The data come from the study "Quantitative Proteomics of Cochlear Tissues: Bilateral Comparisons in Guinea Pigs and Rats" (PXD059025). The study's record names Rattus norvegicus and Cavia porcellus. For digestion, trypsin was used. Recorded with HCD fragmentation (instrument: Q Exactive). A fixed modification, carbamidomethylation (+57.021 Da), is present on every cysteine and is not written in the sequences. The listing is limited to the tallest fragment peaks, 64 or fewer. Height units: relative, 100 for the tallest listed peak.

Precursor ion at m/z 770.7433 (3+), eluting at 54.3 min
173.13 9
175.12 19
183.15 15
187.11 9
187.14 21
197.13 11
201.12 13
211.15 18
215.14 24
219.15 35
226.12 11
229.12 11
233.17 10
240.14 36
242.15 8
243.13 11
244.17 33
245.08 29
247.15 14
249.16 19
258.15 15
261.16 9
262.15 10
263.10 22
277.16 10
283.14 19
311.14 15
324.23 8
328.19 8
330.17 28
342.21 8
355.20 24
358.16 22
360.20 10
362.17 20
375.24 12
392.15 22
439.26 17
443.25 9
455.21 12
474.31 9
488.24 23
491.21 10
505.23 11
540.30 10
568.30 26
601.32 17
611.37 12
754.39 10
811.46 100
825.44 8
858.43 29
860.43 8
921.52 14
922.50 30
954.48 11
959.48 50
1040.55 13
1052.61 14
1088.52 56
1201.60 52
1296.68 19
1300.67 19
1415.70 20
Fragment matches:
175.12  y1 +R
262.15  y2 +S
375.24  y3 +L
474.31  y4 +V
611.37  y5 +H
858.43  y7 +SC
959.48  y8 +T
1088.52  y9 +E
1201.60  y10 +L
1300.67  y11 +V
1415.70  y12 +D
258.15  b3 +GSL
240.14  b3-H2O
330.17  int(TLD)
443.25  int(LTLD)
Top candidate: GSLFYLTLDVLETSCHVLSR
Est. probability: 0.90
Modifications: only the fixed ones
Elemental formula: C103H164N26O32S
Calculated monoisotopic mass: 2309.1726 Da
Bonds covered: 12 of 19
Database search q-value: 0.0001
From protein: Fetuin B (FETUB, H0VIN5)
Position in protein: 81-100
Stretches of unproven order: G1-L3, F4-L8, S14-C15